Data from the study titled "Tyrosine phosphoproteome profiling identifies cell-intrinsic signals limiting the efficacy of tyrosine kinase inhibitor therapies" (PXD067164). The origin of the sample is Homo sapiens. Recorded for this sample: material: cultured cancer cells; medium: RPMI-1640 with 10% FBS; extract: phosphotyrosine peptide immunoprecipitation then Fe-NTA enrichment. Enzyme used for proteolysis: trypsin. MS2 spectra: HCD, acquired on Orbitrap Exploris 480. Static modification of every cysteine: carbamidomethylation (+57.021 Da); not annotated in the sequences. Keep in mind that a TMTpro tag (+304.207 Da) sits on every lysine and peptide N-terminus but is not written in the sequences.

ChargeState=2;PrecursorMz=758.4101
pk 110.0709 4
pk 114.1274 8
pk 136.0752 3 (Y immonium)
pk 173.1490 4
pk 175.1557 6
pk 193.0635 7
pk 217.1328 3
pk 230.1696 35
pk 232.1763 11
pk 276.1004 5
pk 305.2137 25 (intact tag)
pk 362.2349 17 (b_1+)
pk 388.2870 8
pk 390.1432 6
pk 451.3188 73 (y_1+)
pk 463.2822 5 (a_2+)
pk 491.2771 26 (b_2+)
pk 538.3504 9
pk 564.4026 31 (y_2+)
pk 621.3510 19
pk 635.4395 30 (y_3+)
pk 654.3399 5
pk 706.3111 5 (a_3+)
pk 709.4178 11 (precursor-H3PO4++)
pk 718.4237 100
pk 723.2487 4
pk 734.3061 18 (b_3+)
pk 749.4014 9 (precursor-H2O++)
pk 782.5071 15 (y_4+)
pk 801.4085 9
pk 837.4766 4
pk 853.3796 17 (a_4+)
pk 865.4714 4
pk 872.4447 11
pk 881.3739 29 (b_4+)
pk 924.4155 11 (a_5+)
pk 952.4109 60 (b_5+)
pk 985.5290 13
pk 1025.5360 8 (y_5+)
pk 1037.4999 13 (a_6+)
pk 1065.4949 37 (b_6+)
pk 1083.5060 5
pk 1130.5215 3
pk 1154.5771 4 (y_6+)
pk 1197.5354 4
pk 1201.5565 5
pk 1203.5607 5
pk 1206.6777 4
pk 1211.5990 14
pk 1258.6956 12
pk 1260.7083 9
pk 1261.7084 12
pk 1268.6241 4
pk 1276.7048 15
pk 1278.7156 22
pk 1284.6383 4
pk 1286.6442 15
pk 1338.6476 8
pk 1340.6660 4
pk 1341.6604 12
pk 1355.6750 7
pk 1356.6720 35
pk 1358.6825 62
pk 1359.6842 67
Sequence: GEY[+79.9663]FAIK (confidence 99%)
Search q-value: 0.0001
Protein match: Protein kinase C delta type (PRKCD, Q05655)
Location: 372-378
Species: Homo sapiens
Residues whose order the peaks leave open: none